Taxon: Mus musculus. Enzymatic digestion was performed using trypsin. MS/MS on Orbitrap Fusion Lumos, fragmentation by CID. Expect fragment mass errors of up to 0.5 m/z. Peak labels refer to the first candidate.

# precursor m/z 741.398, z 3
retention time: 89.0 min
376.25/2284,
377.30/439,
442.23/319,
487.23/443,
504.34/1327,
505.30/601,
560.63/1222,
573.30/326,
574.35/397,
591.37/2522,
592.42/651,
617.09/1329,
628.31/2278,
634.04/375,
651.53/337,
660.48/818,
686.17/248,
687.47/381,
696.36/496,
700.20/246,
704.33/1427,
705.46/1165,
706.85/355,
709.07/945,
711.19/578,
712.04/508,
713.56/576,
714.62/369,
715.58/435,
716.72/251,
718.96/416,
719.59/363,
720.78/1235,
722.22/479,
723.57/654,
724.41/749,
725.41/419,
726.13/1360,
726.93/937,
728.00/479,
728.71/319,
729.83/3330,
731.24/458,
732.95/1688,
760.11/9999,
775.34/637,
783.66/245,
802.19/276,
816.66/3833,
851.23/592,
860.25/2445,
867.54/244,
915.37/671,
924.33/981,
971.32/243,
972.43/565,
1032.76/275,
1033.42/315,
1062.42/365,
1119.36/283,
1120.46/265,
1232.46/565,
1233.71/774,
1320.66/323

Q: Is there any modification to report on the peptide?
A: Yes, the peptide is modified: a TMT 6/10/11-plex tag on the N-terminus and a TMT 6/10/11-plex tag on K16.

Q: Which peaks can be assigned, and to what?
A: 376.25 y1, 377.30 y1 isotope, 504.34 y2, 505.30 y2 isotope, 560.63 b8^2+, 573.30 y3-H2O, 574.35 y3-NH3, 591.37 y3, 592.42 y3 isotope, 617.09 b9^2+, 660.48 b10^2+, 704.33 y4, 724.41 b11^2+, 760.11 b12^2+, 816.66 b13^2+, 860.25 b14^2+, 924.33 b15^2+, 1062.42 b7

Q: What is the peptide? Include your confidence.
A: (tmt)-DISQEMEGLSQALSQK(tmt)
Confidence: 0.99

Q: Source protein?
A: Golgb1 protein (Golgb1, B2RWW2), residues 857 to 872.